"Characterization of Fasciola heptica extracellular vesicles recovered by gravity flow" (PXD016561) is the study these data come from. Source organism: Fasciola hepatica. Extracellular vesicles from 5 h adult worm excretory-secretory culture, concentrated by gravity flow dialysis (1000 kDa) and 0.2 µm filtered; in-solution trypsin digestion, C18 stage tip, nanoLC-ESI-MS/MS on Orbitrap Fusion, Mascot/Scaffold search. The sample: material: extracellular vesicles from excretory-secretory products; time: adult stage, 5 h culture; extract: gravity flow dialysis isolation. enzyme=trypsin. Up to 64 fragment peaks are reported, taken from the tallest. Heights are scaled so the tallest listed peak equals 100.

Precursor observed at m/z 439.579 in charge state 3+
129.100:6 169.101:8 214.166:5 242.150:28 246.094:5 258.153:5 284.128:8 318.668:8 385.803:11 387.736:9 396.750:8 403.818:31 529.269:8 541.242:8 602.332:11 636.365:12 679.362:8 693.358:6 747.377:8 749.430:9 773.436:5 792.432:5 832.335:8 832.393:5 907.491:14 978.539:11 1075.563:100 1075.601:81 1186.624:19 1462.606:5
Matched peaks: 907.491: y7 | 978.539: y8 +A | 1075.563: y9 +P | 602.332: y10 2+ +Q | 242.150: b2 +IQ | 387.736: y6-H2O 2+ | 1186.624: y10-NH3
Peptide call: IQPADEKLFQK (confidence 90%)
Modified residues: none | Calculated mass: 1315.7136 Da | Bonds covered: 4 of 10 | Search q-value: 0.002 | Protein: Phosphotransferase (D915_000577, A0A4E0RNQ8) | Species: Fasciola hepatica | Observed mass: 1315.715 Da | Residues the ladder does not order: D5-K11